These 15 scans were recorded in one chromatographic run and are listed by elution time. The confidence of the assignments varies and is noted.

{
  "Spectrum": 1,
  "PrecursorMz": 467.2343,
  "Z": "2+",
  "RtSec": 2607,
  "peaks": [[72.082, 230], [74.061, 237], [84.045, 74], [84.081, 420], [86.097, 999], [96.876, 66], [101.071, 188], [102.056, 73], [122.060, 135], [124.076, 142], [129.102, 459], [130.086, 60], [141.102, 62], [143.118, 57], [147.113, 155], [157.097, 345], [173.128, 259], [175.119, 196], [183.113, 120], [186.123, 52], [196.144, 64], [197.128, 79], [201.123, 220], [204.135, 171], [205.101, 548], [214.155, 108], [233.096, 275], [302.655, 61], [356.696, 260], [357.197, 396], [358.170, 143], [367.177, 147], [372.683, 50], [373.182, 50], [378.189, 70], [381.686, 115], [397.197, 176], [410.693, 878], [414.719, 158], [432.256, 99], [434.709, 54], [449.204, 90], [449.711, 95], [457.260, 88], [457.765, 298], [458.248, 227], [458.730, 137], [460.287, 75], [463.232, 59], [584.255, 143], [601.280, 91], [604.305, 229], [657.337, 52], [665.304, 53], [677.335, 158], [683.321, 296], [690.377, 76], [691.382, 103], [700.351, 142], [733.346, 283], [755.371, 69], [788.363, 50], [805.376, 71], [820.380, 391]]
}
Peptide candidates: {"ISEGN(deam)KER": "95%"}
Fragment assignments:
84.05: imm. E-H2O
84.08: imm. K-NH3
86.10: imm. L/I
102.06: imm. E
173.13: a2
175.12: y1
183.11: b2-H2O
201.12: b2
302.66: y5^2
358.17: y6-H2O^2
367.18: y6^2
410.69: y7^2
432.26: y3
604.31: y5
733.35: y6
820.38: y7

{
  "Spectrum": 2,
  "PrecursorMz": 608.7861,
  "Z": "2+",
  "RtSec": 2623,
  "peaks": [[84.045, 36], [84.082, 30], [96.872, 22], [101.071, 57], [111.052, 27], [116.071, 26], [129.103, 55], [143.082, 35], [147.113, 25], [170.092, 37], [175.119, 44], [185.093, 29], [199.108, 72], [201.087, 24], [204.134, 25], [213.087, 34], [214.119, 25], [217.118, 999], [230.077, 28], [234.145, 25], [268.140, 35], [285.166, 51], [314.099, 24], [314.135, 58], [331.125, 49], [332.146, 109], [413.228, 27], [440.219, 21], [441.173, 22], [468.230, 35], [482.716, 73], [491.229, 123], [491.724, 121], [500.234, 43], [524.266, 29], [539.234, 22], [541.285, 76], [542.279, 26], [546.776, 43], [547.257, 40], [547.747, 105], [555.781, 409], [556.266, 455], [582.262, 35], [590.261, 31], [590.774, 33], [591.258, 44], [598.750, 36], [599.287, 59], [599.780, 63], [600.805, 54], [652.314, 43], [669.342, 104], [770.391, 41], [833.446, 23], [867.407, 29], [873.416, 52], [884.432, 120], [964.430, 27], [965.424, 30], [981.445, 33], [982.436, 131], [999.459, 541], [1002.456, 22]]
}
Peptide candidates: {"QRQQQTNDPT with an M+1 precursor": "90%"}
Fragment assignments:
84.05: imm. Q-NH3
101.07: a1
185.09: DP-CO internal
199.11: y2-H2O
213.09: DP internal
217.12: y2
230.08: ND internal
268.14: b2-NH3
285.17: b2
314.14: y3-H2O
331.13: TND internal
332.15: y3
413.23: b3
491.23: b8-H2O^2
491.72: b8-NH3^2
500.23: b8^2
541.29: b4
599.29: p-H2O^2
599.78: p-NH3^2
652.31: b5-NH3
669.34: b5
770.39: b6
867.41: b7-NH3
884.43: b7
981.45: b8-H2O
982.44: b8-NH3
999.46: b8

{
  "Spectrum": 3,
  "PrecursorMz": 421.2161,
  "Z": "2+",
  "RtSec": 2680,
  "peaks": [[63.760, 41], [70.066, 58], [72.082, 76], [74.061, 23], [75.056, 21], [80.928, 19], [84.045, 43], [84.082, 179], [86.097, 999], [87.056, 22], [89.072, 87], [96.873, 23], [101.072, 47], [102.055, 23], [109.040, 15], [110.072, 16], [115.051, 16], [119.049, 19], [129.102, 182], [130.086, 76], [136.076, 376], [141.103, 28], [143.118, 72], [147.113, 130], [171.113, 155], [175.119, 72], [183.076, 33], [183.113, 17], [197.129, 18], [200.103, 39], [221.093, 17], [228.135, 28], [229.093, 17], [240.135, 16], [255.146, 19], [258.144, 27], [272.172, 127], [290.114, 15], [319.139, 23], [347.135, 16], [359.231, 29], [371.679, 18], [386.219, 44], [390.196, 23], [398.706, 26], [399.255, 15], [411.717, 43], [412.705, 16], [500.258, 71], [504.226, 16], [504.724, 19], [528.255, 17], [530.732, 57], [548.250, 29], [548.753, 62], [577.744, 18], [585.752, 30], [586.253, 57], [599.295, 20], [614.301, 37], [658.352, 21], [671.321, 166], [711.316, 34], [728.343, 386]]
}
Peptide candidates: {"LGGNNNPR": "99%"}
Fragment assignments:
70.07: imm. P
86.10: imm. L/I
87.06: imm. N
115.05: GG internal
143.12: a2
171.11: b2
175.12: y1
228.14: b3
229.09: NN internal
255.15: y2-NH3
272.17: y2
386.22: y3
412.71: p-NH3^2
500.26: y4
614.30: y5
671.32: y6
711.32: y7-NH3
728.34: y7

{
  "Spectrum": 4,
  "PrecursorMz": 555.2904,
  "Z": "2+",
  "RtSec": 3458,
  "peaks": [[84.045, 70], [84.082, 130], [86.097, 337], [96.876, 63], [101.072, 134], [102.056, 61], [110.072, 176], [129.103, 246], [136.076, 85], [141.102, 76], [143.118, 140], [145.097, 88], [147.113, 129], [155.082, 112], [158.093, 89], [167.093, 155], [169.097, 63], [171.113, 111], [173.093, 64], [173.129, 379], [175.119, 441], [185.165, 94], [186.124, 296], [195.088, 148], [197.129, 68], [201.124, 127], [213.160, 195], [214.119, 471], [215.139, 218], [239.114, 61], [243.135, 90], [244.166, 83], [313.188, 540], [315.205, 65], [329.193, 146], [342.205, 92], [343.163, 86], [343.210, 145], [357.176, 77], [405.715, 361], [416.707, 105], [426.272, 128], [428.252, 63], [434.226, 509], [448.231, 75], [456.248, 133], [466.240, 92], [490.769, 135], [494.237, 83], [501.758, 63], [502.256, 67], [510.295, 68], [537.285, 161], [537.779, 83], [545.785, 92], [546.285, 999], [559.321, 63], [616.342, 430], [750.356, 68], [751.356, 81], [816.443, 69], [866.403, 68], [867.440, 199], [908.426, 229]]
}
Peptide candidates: {"EIGH(cam)GALAER": "75%"}
Fragment assignments:
84.05: imm. E-H2O
86.10: imm. L/I
102.06: a1
110.07: imm. H
158.09: y1-NH3
175.12: y1
215.14: a2
243.14: b2
313.19: GALA internal
405.72: y7^2
434.23: y8^2
466.24: a4
490.77: y9^2
494.24: b4
546.29: p-H2O^2
559.32: y5
616.34: y6
867.44: y8

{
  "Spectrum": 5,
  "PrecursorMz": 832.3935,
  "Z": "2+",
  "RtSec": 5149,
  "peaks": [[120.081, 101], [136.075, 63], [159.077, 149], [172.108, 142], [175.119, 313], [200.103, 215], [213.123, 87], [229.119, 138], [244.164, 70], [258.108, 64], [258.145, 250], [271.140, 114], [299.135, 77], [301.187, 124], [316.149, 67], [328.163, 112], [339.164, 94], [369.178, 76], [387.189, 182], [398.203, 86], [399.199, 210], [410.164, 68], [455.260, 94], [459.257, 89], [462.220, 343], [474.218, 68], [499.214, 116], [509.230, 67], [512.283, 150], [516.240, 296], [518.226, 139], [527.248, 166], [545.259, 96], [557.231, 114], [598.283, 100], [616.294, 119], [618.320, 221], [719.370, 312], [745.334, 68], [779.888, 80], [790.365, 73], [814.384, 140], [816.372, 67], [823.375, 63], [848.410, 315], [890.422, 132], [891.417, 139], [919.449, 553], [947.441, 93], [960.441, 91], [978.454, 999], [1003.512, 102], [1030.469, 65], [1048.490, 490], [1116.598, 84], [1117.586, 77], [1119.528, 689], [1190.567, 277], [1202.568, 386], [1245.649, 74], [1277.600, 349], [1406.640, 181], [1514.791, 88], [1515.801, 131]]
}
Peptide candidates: {"SAVESAAEAETRPSTSA": "99%"}
Fragment assignments:
159.08: b2
229.12: VE internal
258.15: b3
316.15: VES internal
369.18: b4-H2O
387.19: b4
462.22: y5
474.22: b5
516.24: y10-NH3^2
527.25: b6-H2O
545.26: b6
598.28: b7-H2O
616.29: b7
618.32: y6
719.37: y7
745.33: b8
816.37: b9
848.41: y8
919.45: y9
1048.49: y10
1119.53: y11
1190.57: y12
1202.57: b12
1277.60: y13
1406.64: y14

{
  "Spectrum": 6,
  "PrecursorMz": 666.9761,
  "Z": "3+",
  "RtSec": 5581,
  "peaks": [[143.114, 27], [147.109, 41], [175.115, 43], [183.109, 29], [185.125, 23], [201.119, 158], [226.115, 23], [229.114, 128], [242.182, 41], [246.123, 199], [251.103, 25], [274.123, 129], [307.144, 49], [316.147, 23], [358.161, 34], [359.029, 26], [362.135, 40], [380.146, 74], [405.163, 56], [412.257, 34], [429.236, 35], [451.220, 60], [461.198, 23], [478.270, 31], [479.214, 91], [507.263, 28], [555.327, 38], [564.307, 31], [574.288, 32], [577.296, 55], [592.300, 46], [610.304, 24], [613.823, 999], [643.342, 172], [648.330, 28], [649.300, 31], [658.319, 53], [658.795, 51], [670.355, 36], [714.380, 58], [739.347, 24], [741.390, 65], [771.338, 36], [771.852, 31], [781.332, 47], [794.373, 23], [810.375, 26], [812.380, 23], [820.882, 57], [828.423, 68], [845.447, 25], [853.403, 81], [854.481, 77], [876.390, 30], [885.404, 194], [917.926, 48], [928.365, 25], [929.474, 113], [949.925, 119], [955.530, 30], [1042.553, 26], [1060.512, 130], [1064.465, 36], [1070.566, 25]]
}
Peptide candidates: {"VEEVLRGDTAM(ox)NC(cam)SLC(cam)K with an M+1 precursor": "99%"}
Fragment assignments:
201.12: a2
229.11: b2
307.14: y2
358.16: b3
507.26: y4
739.35: y13-CH4SO^2
771.34: y13^2
781.33: y6
812.38: y14-NH3^2
820.88: y14^2
853.40: y15-CH4SO^2
876.39: y15-H2O^2
885.40: y15^2
917.93: y16-CH4SO^2
928.37: y7
949.93: y16^2

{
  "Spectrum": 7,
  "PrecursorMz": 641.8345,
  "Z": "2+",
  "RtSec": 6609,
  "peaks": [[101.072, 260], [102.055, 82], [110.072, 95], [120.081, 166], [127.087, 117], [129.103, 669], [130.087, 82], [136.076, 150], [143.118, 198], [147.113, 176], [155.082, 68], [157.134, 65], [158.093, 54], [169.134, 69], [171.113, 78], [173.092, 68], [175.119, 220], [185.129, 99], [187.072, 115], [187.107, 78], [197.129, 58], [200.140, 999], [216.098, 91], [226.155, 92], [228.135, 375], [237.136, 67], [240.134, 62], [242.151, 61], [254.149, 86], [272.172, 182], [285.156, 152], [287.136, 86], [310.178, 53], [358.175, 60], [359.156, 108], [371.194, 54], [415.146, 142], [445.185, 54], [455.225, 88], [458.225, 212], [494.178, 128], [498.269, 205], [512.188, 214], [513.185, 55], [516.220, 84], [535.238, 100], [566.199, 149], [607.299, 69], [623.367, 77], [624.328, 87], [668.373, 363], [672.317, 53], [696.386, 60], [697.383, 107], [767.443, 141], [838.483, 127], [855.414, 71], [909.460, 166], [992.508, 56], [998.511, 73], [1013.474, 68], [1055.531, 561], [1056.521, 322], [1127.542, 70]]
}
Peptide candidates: {"(cam)-AVGC(cam)AVGLPEPR": "65%"}
Fragment assignments:
101.07: a1
102.06: imm. E
143.12: AV-CO internal
158.09: y1-NH3
171.11: AV internal
175.12: y1
200.14: a2
228.14: b2
272.17: y2
285.16: b3
445.19: b4
498.27: y4
516.22: b5
668.37: y6
672.32: b7
767.44: y7
838.48: y8
998.51: y9
1055.53: y10

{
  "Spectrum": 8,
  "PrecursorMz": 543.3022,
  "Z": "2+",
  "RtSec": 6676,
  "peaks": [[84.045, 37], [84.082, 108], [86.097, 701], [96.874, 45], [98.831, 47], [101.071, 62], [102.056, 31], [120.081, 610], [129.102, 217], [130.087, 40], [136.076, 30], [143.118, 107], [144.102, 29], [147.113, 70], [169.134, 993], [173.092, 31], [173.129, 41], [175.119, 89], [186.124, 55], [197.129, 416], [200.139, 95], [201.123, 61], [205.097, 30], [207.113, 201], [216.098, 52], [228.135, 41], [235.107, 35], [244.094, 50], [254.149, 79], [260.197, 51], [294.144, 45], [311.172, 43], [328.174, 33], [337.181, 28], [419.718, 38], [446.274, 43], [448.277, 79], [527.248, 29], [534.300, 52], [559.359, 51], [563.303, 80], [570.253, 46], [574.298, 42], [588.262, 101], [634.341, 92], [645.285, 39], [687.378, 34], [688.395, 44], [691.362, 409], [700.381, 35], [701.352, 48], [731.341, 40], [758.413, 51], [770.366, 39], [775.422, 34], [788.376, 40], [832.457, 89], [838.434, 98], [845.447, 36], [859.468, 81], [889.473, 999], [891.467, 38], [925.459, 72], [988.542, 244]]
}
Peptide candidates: {"PVGGSELASLR": "99%"}
Fragment assignments:
84.05: imm. E-H2O
86.10: imm. L/I
102.06: imm. E
169.13: a2
173.13: SL-CO internal
175.12: y1
197.13: b2
201.12: SL internal
254.15: b3
311.17: b4
446.27: y4
527.25: b6
534.30: p-H2O^2
559.36: y5
688.40: y6
758.41: y7-NH3
775.42: y7
832.46: y8
889.47: y9
988.54: y10

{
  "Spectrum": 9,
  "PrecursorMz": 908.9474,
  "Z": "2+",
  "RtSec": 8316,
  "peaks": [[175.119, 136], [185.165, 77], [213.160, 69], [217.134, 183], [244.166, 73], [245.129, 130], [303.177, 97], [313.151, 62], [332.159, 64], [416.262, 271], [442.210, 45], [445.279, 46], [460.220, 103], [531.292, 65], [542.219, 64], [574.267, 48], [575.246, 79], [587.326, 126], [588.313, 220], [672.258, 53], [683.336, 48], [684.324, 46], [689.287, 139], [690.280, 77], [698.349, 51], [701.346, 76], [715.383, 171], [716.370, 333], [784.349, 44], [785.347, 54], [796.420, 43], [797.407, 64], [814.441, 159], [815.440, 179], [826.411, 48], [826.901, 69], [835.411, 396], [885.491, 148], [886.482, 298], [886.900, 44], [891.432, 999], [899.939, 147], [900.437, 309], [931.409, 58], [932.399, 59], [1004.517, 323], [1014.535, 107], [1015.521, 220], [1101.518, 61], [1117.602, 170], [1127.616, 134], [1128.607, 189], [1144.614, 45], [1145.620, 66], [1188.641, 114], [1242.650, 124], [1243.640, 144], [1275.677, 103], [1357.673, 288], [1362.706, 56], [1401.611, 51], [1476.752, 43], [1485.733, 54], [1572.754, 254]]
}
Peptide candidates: {"FPSQNDLEAVQGN(deam)IQR": "80%", "FPSQN(deam)DLEAVQGNIQR": "15%"}
Positional isomers that this scan does not fully resolve.
Fragment assignments for the leading candidate:
175.12: y1
217.13: a2
245.13: b2
303.18: y2
313.15: PSQ internal
332.16: b3
416.26: y3
442.21: b4-H2O
460.22: b4
531.29: y4
542.22: PSQND internal
574.27: b5
588.31: y5
672.26: b6-NH3
689.29: b6
716.37: y6
784.35: b7-H2O
785.35: b7-NH3
815.44: y7
826.41: y15-H2O^2
826.90: y15-NH3^2
835.41: y15^2
886.48: y8
899.94: p-H2O^2
900.44: p-NH3^2
931.41: b8
1015.52: y9
1101.52: b10
1128.61: y10
1243.64: y11
1357.67: y12
1401.61: b13
1485.73: y13
1572.75: y14

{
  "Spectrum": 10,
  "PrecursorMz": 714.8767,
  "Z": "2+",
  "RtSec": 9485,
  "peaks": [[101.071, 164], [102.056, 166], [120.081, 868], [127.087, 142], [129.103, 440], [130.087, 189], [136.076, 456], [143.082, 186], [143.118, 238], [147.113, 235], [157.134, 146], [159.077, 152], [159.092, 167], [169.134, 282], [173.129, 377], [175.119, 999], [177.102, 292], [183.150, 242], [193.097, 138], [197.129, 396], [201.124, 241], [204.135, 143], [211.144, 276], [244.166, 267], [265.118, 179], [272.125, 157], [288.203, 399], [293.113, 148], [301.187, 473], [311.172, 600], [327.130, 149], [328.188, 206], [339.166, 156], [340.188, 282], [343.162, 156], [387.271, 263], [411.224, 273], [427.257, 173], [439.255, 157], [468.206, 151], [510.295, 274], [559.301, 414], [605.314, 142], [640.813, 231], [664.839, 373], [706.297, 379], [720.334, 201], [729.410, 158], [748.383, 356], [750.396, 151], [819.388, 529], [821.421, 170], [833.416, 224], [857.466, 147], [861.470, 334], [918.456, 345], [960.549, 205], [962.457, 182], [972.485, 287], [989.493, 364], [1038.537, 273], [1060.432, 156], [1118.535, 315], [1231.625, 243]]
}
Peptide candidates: {"VPLEAVLSEEADR with an M+1 precursor": "99%"}
Fragment assignments:
102.06: imm. E
169.13: a2
175.12: y1
197.13: b2
340.19: PLE internal
411.22: PLEA internal
439.26: b4
510.30: b5
664.84: y12^2
706.30: y6
819.39: y7
918.46: y8
989.49: y9
1118.54: y10
1231.63: y11

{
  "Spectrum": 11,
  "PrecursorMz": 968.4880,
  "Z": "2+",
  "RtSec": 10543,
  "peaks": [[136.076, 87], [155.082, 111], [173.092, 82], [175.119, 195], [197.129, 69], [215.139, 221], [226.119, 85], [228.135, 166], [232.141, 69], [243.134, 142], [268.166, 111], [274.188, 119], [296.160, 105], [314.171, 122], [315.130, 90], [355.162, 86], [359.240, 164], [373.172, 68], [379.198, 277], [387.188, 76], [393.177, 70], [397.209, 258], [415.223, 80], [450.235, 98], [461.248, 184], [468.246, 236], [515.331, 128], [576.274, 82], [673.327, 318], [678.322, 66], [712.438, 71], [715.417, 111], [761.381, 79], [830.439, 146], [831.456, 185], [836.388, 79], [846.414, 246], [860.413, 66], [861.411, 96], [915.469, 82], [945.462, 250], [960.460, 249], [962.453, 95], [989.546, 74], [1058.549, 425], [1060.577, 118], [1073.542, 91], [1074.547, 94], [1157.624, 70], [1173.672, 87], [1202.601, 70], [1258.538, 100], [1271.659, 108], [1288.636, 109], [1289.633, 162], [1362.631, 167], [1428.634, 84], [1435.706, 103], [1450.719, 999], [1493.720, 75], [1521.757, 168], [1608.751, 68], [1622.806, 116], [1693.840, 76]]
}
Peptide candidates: {"LNVDGFSQINPASMGEVR with an M+2 precursor": "90%"}
Fragment assignments:
175.12: y1
228.14: b2
274.19: y2
678.32: y6
846.41: y8
861.41: b8
960.46: y9
1073.54: y10
1074.55: y10 13C
1288.64: y12
1289.63: y12 13C
1435.71: y13

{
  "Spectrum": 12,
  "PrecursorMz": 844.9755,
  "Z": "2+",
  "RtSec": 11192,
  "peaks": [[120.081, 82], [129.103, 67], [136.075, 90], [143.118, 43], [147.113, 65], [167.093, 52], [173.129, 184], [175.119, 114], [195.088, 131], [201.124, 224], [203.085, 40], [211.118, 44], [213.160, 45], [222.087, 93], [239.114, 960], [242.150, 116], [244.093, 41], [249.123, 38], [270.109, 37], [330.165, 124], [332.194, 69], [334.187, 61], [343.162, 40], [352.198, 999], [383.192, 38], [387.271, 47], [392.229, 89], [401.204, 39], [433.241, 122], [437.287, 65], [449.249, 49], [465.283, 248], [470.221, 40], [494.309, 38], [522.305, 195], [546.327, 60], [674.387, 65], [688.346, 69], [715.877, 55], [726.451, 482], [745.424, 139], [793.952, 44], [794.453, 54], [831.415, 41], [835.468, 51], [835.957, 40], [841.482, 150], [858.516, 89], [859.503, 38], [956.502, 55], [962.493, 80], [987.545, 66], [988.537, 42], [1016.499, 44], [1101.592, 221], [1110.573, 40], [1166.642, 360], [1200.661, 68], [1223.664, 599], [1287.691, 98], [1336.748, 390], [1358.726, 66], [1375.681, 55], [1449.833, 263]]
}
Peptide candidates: {"THLLGPLDDPIEVLR with an M+1 precursor": "99%"}
Fragment assignments:
175.12: y1
211.12: a2
213.16: VL internal
239.11: b2
334.19: b3-H2O
352.20: b3
383.19: GPLD internal
387.27: y3
437.29: a4
465.28: b4
494.31: a5
522.31: b5
726.45: y6
793.95: y14^2
794.45: y14^2 13C
835.47: p-H2O^2
835.96: p-NH3^2
841.48: y7
956.50: y8
962.49: b9
1166.64: y10
1223.66: y11
1336.75: y12
1449.83: y13

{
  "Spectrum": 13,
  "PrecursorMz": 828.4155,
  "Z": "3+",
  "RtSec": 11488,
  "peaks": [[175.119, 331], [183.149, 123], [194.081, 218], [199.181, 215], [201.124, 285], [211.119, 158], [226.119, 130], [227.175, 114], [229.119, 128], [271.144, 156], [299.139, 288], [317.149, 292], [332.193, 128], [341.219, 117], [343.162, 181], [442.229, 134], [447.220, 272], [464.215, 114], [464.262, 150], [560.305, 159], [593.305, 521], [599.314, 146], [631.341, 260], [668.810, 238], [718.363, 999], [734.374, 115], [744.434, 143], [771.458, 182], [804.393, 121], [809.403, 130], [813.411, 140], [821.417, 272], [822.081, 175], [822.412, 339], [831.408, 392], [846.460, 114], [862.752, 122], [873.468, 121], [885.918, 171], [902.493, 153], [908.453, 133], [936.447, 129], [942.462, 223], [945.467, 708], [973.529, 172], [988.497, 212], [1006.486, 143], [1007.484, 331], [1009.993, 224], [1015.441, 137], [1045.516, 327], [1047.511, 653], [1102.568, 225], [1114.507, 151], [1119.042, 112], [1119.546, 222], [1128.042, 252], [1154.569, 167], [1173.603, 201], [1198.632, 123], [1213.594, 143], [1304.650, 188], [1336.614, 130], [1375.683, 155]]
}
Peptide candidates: {"ARLEELGYDLTREDLDEAFAR with an M+1 precursor": "99%"}
Fragment assignments:
175.12: y1
201.12: DL-CO internal
211.12: b2-NH3
229.12: DL internal
464.26: y4
593.31: y5
599.31: b5
718.36: y12^2
804.39: y7-NH3
821.42: y7
822.08: p-H2O^3
822.41: p-NH3^3
831.41: b14^2
885.92: y15^2
936.45: y8
942.46: y16^2
945.47: b16^2
1009.99: b17^2
1045.52: b18^2
1047.51: b9
1119.04: b19^2
1119.55: b19^2 13C
1128.04: y19^2
1154.57: b20^2

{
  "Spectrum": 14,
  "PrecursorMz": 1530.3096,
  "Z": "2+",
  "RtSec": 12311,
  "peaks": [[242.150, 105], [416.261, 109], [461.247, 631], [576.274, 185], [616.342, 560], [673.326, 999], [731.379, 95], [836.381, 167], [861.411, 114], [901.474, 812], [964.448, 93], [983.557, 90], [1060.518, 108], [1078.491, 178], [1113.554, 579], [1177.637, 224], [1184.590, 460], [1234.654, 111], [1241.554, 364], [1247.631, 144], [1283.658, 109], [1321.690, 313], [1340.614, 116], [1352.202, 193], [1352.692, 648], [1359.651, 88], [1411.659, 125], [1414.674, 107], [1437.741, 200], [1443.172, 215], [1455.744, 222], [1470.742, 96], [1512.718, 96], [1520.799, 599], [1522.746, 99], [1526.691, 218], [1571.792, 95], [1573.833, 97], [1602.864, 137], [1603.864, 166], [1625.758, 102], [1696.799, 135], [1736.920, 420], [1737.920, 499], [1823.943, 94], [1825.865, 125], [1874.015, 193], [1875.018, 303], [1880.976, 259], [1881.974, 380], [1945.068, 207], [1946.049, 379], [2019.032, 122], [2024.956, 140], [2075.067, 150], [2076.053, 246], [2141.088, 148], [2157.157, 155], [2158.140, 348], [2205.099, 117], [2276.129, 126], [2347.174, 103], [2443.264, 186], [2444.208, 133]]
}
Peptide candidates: {"AIGLPLFAAEGHGSPAITAVAPDGIDAEQLR with an M+2 precursor": "90%"}
Fragment assignments:
242.15: b3
416.26: y3
616.34: y5
901.47: y8
983.56: b10
1113.55: y10
1177.64: b12
1184.59: y11
1234.65: b13
1283.66: y12
1321.69: b14
1352.20: y27^2
1352.69: y27^2 13C
1437.74: y14-H2O
1455.74: y14
1520.80: p-NH3^2
1602.86: b17
1603.86: b17 13C
1736.92: y17
1737.92: y17 13C
1823.94: y18
1874.02: b20
1875.02: b20 13C
1880.98: y19
1881.97: y19 13C
1945.07: b21
2075.07: y21
2076.05: y21 13C

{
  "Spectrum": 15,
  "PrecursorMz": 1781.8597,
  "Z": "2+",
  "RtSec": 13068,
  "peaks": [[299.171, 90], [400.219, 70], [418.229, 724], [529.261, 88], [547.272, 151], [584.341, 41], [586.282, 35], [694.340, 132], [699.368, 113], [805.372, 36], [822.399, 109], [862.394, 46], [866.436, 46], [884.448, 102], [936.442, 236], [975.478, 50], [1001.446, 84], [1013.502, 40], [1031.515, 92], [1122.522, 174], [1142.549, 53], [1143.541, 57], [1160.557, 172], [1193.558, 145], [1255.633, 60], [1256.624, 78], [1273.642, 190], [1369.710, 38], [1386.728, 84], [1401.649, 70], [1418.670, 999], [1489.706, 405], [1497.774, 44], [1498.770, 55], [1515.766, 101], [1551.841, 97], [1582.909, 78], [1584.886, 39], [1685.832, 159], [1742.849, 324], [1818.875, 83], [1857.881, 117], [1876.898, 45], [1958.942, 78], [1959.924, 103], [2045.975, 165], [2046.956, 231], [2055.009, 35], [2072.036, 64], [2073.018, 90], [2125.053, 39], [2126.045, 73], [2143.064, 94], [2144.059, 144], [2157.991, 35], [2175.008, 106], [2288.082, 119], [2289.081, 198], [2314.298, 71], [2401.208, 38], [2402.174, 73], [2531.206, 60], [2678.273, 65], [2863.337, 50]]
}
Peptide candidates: {"IGQITADGQFEILESTDGPVAPQAWNQFEPSSK with an M+2 precursor": "99%"}
Fragment assignments:
299.17: b3
400.22: y4-H2O
418.23: y4
529.26: y5-H2O
547.27: y5
584.34: b6
694.34: y6
699.37: b7
805.37: y7-NH3
822.40: y7
866.44: b9-H2O
884.45: b9
936.44: y8
1013.50: b10-H2O
1031.52: b10
1122.52: y9
1142.55: b11-H2O
1143.54: b11-NH3
1160.56: b11
1193.56: y10
1255.63: b12-H2O
1256.62: b12-NH3
1273.64: b12
1369.71: b13-NH3
1386.73: b13
1401.65: y12-NH3
1418.67: y12
1489.71: y13
1515.77: b14
1685.83: y15
1742.85: y16
1818.88: b17
1857.88: y17
2055.01: b20-NH3
2072.04: b20
2125.05: b21-H2O
2126.05: b21-NH3
2143.06: b21
2144.06: b21 13C
2175.01: y20
2288.08: y21
2289.08: y21 13C

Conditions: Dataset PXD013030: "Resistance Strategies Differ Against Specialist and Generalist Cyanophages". Sample details: organism: Synechococcus; treatment: cyanophage infection. Protein digestion was performed with trypsin. The instrument was Q Exactive, and the fragmentation method was HCD.